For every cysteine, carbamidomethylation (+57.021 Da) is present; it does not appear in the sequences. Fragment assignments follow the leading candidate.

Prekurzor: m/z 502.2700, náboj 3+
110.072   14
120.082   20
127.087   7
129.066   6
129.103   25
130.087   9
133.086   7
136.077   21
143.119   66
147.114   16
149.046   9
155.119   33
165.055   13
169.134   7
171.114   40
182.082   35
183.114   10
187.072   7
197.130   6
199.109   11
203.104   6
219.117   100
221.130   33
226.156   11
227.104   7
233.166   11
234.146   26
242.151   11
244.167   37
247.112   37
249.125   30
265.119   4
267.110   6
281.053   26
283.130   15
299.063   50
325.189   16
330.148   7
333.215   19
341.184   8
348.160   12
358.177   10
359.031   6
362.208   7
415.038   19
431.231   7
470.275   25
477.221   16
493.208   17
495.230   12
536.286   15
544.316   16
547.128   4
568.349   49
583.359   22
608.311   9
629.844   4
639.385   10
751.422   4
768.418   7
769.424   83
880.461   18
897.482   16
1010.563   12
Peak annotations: {"147.114": "y1", "234.146": "y2", "333.215": "y3", "470.275": "y4", "583.359": "y5", "769.424": "y7", "897.482": "y8", "1010.563": "y9", "629.844": "y11(2+)", "247.112": "b2", "348.160": "b3", "495.230": "b4", "608.311": "b5", "129.103": "y1-H2O", "130.087": "y1-NH3", "880.461": "y8-NH3", "183.114": "b2-CH4SO", "330.148": "b3-H2O", "431.231": "b4-CH4SO", "477.221": "b4-H2O", "544.316": "b5-CH4SO", "219.117": "a2", "362.208": "TFL internal", "110.072": "imm. H", "120.082": "imm. F"}
Suggested sequence: M(+15.99)VTFLQGELHVSK
Chance of being right: 0.99
Modifications: oxidation on M1; Protein match: STE20-related kinase adapter protein alpha (STRADA, Q7RTN6); Location: 111-123; Taxon: Homo sapiens; Precursor neutral mass: 1503.788 Da; Residues the ladder does not order: M1-V2, G7-E8

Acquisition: This sample is of Homo sapiens origin. Acquired with HCD fragmentation.